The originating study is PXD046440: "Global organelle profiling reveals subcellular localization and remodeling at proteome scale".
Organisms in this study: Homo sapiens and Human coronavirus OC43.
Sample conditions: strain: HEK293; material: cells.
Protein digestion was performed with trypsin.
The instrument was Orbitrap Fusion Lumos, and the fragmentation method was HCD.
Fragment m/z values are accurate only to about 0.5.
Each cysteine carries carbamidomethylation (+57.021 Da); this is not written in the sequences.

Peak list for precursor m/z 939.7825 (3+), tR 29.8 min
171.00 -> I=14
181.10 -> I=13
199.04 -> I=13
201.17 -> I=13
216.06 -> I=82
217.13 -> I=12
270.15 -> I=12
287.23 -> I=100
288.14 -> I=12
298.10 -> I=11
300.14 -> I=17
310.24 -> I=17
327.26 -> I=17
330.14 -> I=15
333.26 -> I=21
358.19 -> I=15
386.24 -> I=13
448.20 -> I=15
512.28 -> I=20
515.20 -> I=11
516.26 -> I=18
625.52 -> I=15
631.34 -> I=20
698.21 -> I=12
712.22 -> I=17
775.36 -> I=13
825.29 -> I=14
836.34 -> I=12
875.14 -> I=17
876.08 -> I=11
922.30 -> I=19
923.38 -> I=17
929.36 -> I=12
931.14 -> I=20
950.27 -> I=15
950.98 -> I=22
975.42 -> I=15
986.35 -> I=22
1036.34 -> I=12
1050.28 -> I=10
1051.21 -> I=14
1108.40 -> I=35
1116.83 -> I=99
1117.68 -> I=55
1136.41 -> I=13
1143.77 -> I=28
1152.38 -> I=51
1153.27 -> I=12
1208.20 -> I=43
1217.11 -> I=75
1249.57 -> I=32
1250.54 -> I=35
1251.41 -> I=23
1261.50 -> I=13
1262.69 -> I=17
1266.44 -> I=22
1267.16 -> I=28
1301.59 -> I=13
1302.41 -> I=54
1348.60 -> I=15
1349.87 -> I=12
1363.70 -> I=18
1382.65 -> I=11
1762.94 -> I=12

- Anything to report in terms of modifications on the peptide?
  None.

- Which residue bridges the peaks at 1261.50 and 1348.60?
  Measured gap 87.10 versus residue mass 87.03: a match to serine (S).

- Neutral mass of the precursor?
  The m/z less the proton mass (1.00728), all multiplied by 3, is 2816.326 Da.

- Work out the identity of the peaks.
  333.26: y2
448.20: y3
698.21: y5
1261.50: y10
631.34: y10(2+)
1348.60: y11
825.29: y13(2+)
1762.94: y14
975.42: y16(2+)
1116.83: y19(2+)
1152.38: y20(2+)
1266.44: y22(2+)
1301.59: y23(2+)
216.06: b2
287.23: b3
386.24: b4
515.20: b5
199.04: b2-17
270.15: b3-17
358.19: a4

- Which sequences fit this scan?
  SQAVEAPSVSVNHYSPNSHQHIDWK (confidence 99%)

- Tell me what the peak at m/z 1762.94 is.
  m/z: 1762.94 | Ion: y14 | Description: the last 14 residues (NHYSPNSHQHIDWK), charge 1+